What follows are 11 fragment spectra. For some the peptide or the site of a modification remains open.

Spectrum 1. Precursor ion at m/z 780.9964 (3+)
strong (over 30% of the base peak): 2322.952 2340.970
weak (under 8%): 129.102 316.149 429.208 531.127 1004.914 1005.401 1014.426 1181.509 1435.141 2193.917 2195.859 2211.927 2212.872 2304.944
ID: KGAGDGSDEEVDGKADGAEAKPAE + a calcium ion in place of two protons (+37.947 Da) (site open)
Probability: 40%
Alternative assignments: other [60%]
Peak identities: 316.149 -> y3; 1181.509 -> y12; 2212.872 -> y23; 429.208 -> b5; 2193.917 -> b23; 1005.401 -> y20-H2O++; 2195.859 -> y23-NH3; 2340.970 -> prec

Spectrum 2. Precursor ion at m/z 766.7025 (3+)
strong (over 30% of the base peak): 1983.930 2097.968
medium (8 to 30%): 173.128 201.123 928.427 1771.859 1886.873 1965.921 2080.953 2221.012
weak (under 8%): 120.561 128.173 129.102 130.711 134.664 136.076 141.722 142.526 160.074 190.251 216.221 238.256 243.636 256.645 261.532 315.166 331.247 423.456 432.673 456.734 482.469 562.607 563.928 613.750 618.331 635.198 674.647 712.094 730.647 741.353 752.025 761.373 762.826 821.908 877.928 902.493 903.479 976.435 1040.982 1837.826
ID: SINPDEAVAYGAAVQAAILSGDK, carrying a calcium ion in place of two protons (+37.947 Da) at an undetermined site
Probability: 40%
Alternative assignments: other [60%]
Peak identities: 902.493 -> y9; 1771.859 -> y18; 1886.873 -> y19; 1983.930 -> y20; 2097.968 -> y21; 201.123 -> b2; 315.166 -> b3; 129.102 -> y1-H2O; 1965.921 -> y20-H2O; 2080.953 -> y21-NH3; 1040.982 -> y21-NH3++; 173.128 -> a2; 136.076 -> imm. Y

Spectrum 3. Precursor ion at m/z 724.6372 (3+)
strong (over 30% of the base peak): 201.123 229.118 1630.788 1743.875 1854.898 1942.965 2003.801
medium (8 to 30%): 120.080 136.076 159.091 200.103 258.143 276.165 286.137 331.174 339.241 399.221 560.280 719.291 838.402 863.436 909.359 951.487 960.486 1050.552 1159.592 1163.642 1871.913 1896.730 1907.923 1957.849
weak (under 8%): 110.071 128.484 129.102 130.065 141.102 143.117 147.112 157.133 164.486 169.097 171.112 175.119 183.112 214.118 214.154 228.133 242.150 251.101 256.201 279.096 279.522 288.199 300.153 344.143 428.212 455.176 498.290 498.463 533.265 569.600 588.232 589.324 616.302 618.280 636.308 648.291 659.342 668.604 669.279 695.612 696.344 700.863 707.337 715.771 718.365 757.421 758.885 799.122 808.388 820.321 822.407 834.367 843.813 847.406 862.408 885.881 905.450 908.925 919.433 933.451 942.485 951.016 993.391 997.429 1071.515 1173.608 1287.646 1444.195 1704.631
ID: APWIEQEGPEYWDQETR plus a calcium ion in place of two protons (+37.947 Da), site not determined
Probability: 90%
Peak identities: 175.119 -> y1; 276.165 -> y2; 533.265 -> y4; 648.291 -> y5; 834.367 -> y6; 997.429 -> y7; 1704.631 -> y13; 909.359 -> y14++; 2003.801 -> y15; 668.604 -> y15+++; 169.097 -> b2; 1896.730 -> b15; 843.813 -> y13-H2O++; 993.391 -> y15-H2O++; 141.102 -> a2; 136.076 -> imm. Y; 159.091 -> imm. W

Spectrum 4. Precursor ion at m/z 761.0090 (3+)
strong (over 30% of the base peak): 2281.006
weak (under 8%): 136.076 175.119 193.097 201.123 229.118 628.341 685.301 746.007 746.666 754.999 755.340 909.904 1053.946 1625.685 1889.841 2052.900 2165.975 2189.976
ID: DLYANTVLSGGSTMY[Phospho]PGIADR
Probability: 20%
Alternative assignments: DLYANTVLSGGST[Phospho]MYPGIADR [15%]; DLYANTVLSGGS[Phospho]TMYPGIADR [10%]; DLYANT[Phospho]VLSGGSTMYPGIADR [10%]; other [45%]
Peak identities (top candidate): 175.119 -> y1; 628.341 -> y6; 909.904 -> y17++; 1889.841 -> y18; 2052.900 -> y19; 2165.975 -> y20; 229.118 -> b2; 201.123 -> a2; 754.999 -> prec-H2O+++; 755.340 -> prec-NH3+++; 2281.006 -> prec; 136.076 -> imm. Y

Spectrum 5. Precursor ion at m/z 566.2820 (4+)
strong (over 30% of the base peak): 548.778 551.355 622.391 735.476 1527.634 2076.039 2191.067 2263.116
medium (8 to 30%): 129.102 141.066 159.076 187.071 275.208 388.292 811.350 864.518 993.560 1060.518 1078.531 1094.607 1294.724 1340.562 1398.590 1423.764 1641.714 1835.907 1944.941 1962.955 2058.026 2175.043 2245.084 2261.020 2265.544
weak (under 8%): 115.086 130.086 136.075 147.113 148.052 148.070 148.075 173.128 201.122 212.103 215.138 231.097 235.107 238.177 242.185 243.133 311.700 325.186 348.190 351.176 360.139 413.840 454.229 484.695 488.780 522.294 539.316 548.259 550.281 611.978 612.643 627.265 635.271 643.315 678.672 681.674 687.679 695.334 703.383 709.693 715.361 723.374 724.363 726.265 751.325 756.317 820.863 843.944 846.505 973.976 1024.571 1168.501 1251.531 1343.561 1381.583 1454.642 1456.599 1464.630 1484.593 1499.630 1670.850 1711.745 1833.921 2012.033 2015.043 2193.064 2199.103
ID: unknown

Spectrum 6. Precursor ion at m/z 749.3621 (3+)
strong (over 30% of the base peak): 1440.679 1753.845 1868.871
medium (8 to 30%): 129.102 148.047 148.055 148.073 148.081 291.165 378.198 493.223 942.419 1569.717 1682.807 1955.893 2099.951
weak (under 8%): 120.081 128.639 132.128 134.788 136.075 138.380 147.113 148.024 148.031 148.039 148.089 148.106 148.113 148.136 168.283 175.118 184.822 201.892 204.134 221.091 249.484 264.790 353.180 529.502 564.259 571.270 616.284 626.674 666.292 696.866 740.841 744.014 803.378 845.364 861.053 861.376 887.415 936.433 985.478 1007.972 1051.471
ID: RQAQQERDELADEIAN[Deamidated]SSGK
Probability: 90%
Elemental formula: C89H148N30O38 | Error: +3.3 ppm | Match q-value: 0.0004 | Stretches of unproven order: R1-E9, L10-D12
Peak identities: 147.113 -> y1; 204.134 -> y2; 291.165 -> y3; 378.198 -> y4; 493.223 -> y5; 564.259 -> y6; 571.270 -> b9++; 1440.679 -> b12; 1569.717 -> b13; 1682.807 -> b14; 1753.845 -> b15; 1868.871 -> b16; 1955.893 -> b17; 2099.951 -> b19; 129.102 -> y1-H2O

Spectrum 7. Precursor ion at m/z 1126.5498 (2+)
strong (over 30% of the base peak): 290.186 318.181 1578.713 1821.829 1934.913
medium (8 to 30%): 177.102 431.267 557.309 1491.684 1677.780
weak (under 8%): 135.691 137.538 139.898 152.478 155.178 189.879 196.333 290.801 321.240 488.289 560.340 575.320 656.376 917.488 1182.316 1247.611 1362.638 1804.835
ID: [Carbamidomethyl]-FIIGSVSEDNSEDEISNLVK
Probability: 65%
Alternative assignments: other [35%]
Peak identities: 560.340 -> y5; 917.488 -> y8; 1247.611 -> y11; 1362.638 -> y12; 1491.684 -> y13; 1578.713 -> y14; 1677.780 -> y15; 1821.829 -> y17; 1934.913 -> y18; 318.181 -> b2; 431.267 -> b3; 488.289 -> b4; 575.320 -> b5; 1804.835 -> y17-NH3; 557.309 -> b5-H2O; 656.376 -> b6-H2O; 177.102 -> a1; 290.186 -> a2

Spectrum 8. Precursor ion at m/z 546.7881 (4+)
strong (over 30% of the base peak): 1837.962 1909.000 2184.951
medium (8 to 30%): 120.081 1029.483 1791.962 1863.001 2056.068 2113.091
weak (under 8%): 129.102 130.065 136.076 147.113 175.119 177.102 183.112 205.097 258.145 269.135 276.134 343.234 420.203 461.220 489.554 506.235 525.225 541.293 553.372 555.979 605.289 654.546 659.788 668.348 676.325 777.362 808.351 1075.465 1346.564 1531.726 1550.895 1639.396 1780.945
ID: AGFAGDDAPRAVFPS[Formyl]IVGRPR
Probability: 30%
Alternative assignments: other [70%]
Peak identities: 175.119 -> y1; 1550.895 -> y14; 555.979 -> y15+++; 1780.945 -> y16; 1837.962 -> y17; 1909.000 -> y18; 2056.068 -> y19; 2113.091 -> y20; 276.134 -> b3; 1029.483 -> b11; 506.235 -> b11-H2O++; 177.102 -> int(GF-CO); 205.097 -> int(GF); 120.081 -> imm. F

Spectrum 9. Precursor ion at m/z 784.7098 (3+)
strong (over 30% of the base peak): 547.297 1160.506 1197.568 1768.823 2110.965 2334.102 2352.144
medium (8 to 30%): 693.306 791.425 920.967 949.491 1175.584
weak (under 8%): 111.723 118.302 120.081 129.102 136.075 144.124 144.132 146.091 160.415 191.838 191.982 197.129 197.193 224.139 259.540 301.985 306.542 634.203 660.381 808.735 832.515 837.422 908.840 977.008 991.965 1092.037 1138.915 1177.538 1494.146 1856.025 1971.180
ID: QLENVLDDLDPESAMLPAGFR with a sodium ion in place of a proton (+21.982 Da); the site is not settled
Probability: 40%
Alternative assignments: other [60%]
Peak identities: 547.297 -> y5; 660.381 -> y6; 791.425 -> y7; 949.491 -> y9; 1175.584 -> y11; 1768.823 -> y16; 2110.965 -> y19; 1177.538 -> b10; 224.139 -> b2-H2O; 1160.506 -> b10-NH3; 120.081 -> imm. F

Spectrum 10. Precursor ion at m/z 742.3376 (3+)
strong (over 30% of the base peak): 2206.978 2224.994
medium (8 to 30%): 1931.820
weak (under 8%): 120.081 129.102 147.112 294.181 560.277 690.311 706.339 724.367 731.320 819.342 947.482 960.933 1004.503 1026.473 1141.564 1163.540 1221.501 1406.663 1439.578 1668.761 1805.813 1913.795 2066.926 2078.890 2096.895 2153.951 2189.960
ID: no peptide assigned

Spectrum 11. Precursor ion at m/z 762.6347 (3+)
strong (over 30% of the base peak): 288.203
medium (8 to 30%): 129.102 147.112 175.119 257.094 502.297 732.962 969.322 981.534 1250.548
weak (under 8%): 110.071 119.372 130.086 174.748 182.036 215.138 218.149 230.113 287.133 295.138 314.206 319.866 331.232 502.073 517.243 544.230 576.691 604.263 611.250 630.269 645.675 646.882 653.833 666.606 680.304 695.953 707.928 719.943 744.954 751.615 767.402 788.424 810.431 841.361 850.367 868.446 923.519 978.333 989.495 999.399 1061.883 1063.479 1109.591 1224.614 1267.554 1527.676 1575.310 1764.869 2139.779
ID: EC[Carbamidomethyl]C[Carbamidomethyl]HGDLLEC[Carbamidomethyl]ADDRADLAK + a calcium ion in place of two protons (+37.947 Da) (site open)
Probability: 40%
Alternative assignments: other [60%]
Peak identities: 147.112 -> y1; 218.149 -> y2; 331.232 -> y3; 788.424 -> y7; 1527.676 -> y13; 850.367 -> y15++; 576.691 -> b9++; 978.333 -> b16++; 2139.779 -> b18; 129.102 -> y1-H2O; 130.086 -> y1-NH3; 314.206 -> y3-NH3; 841.361 -> y15-H2O++; 969.322 -> b16-H2O++; 1061.883 -> b18-NH3++; 110.071 -> imm. H

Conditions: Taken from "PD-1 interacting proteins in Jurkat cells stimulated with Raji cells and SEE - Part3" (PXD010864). The sample was taken from Homo sapiens. Enzyme used for proteolysis: trypsin. Instrument | Orbitrap Fusion Lumos. These are deconvoluted peaks, so an ion of higher charge, the precursor included, can appear at its 1+ m/z.